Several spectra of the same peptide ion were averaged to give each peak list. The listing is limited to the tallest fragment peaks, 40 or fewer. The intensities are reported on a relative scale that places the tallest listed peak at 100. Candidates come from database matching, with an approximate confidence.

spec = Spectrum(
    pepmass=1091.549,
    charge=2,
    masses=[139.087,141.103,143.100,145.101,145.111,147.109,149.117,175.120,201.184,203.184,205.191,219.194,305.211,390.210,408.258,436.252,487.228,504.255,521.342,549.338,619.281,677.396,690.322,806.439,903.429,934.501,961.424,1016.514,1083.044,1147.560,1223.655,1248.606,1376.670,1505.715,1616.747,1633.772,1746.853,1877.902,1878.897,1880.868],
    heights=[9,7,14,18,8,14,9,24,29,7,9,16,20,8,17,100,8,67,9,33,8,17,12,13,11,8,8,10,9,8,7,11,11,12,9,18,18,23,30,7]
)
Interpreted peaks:
ion	m/z
y1	175.120
y4	390.210
y5	504.255
y6	619.281
y7	690.322
y9	903.429
y10	1016.514
y11	1147.560
y12	1248.606
y13	1376.670
y14	1505.715
y15	1633.772
y16	1746.853
b1	436.252
b2	549.338
b3	677.396
b4	806.439
b5	934.501
y5-17	487.228
y15-17	1616.747
a1	408.258
a2	521.342
parent-17^2	1083.044
whole tag	305.211
Sequence: [+304.2054]-MIQEQTMLNVADNSGAR
Confidence in the match: 99%
Chemical formula: C82[13C]7H152N27[15N]O31S2 | Explained intensity: 68% | Source protein: Large ribosomal subunit protein uL14 (rplN, P0ADY3) | Position in protein: 1-17

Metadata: The sample material stems from Escherichia coli. The fragmentation method was HCD.